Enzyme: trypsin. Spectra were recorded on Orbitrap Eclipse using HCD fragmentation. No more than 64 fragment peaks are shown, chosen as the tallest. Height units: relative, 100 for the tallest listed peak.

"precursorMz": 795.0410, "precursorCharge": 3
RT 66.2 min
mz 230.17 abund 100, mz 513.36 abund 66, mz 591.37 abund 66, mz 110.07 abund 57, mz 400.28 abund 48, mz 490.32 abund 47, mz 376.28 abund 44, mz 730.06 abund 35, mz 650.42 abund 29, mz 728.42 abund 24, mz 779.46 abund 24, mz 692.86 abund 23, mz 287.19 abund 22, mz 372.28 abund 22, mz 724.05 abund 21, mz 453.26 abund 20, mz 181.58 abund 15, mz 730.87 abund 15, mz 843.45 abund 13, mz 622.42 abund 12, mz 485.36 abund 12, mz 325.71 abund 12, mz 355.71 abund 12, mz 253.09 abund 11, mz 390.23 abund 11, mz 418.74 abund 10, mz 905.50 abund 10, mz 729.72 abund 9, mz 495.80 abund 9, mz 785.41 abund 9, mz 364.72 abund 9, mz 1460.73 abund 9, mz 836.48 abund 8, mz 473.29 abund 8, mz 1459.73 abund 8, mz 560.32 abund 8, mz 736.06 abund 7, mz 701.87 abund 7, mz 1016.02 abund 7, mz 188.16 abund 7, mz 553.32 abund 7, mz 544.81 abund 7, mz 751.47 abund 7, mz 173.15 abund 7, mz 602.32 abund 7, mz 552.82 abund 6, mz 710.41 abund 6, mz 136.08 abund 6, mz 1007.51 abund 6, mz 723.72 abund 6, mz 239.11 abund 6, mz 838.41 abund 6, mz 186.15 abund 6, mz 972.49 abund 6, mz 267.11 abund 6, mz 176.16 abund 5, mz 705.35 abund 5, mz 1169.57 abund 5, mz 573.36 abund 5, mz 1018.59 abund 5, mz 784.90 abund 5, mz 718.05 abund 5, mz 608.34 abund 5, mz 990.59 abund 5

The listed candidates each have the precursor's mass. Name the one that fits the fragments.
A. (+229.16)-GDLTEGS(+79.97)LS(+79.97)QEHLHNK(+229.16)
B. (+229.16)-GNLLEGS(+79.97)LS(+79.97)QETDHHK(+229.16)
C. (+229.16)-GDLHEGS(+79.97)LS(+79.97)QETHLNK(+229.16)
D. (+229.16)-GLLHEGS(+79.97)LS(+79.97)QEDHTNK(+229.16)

Candidate D, (+229.16)-GLLHEGS(+79.97)LS(+79.97)QEDHTNK(+229.16).

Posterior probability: 99%
Ions assigned: whole tag = 230.17; b3 = 513.36; y3 = 591.37; imm H = 110.07; b2 = 400.28; y2 = 490.32; y1 = 376.28; b4 = 650.42; y4 = 728.42; b5 = 779.46; b1 = 287.19; a2 = 372.28; b7-H3PO4(2+) = 453.26; y5 = 843.45; a4 = 622.42; a3 = 485.36; b4(2+) = 325.71; y4-H2O(2+) = 355.71; int DH = 253.09; b5(2+) = 390.23; b6(2+) = 418.74; b7-H3PO4 = 905.50; y4(2+) = 364.72; b6 = 836.48; y2-NH3 = 473.29; a5 = 751.47; y4-H2O = 710.41; int HT = 239.11; y6 = 972.49; int HE = 267.11; y8-H3PO4 = 1169.57; y3-H2O = 573.36; b8-H3PO4 = 1018.59